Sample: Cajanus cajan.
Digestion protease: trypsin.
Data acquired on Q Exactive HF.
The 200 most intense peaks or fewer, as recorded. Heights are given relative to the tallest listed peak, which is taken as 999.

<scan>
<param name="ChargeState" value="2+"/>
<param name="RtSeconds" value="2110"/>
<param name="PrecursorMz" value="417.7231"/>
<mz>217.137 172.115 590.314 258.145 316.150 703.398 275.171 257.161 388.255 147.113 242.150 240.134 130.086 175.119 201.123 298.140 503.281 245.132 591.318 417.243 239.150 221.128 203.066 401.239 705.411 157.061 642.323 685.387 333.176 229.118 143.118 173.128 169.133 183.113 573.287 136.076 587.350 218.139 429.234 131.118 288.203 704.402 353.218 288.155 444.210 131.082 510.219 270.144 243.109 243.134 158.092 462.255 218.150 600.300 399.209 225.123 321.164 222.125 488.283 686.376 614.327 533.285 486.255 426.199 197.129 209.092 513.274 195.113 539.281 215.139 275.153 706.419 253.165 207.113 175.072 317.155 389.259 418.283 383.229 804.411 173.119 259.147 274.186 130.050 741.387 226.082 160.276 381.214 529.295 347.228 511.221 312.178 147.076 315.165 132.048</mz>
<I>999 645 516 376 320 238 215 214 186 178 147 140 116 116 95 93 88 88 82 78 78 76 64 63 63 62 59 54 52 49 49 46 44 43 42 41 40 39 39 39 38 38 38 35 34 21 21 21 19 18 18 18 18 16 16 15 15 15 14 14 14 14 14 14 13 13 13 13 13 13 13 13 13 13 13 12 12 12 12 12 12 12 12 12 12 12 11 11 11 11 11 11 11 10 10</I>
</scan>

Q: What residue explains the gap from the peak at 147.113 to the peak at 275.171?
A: The step is 128.058; glutamine (Q) has residue mass 128.059 and matches it.

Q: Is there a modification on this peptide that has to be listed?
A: Negative.

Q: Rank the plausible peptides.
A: {"MLSDIQK": "99%"}

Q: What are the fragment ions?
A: 217.137 [a2], 590.314 [y5], 258.145 [y2-NH3], 316.150 [LSD internal], 703.398 [y6], 275.171 [y2], 257.161 [y2-H2O], 388.255 [y3], 147.113 [y1], 242.150 [IQ internal], 130.086 [y1-NH3], 201.123 [LS internal], 298.140 [LSD-H2O internal], 503.281 [y4], 245.132 [b2], 591.318 [y5 iso1], 203.066 [SD internal], 685.387 [y6-H2O], 229.118 [DI internal], 173.128 [LS-CO internal], 183.113 [LS-H2O internal], 573.287 [y5-NH3], 218.139 [a2 iso1], 429.234 [LSDI internal], 704.402 [y6 iso1], 444.210 [SDIQ internal], 686.376 [y6-NH3], 486.255 [y4-NH3], 175.072 [SD-CO internal], 317.155 [LSD internal iso1], 389.259 [y3 iso1], 259.147 [y2-NH3 iso1]